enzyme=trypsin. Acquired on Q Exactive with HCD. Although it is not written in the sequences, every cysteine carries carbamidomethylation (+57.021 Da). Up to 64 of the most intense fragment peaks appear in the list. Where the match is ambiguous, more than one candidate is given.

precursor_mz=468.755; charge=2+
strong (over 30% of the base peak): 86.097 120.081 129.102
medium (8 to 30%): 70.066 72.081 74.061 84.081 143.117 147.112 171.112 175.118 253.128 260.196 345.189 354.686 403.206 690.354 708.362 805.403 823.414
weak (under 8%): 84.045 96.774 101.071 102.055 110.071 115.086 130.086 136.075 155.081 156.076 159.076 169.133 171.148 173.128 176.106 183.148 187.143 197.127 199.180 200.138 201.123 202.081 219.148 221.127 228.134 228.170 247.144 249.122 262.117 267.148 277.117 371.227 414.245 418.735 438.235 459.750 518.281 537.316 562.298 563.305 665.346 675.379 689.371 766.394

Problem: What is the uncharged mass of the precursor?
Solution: M = (m/z − 1.00728) × 2 = 935.495 Da.

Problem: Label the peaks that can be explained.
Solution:
86.097: L/I immonium
129.102: y1-H2O
120.081: F immonium
823.414: y7
171.112: b2
74.061: T immonium
84.081: K-NH3 immonium
403.206: y7-H2O(2+)
260.196: y2
143.117: a2
147.112: y1
805.403: y7-H2O
665.346: y5
84.045: E-H2O immonium
766.394: y6
221.127: int(TF-CO)
459.750: p-H2O(2+)
518.281: y4
249.122: int(TF)
102.055: E immonium
277.117: int(FE)
130.086: y1-NH3
159.076: int(GT)
371.227: y3-H2O

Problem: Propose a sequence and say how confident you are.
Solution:
- LGTFEELK: 99%

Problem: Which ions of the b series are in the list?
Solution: b2.

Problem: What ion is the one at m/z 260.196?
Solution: The m/z 260.196 peak is y2, meaning the last 2 residues (LK), charge 1+.

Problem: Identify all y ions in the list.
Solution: y1, y2, y4, y5, y6 and y7.

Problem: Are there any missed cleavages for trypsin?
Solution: Zero.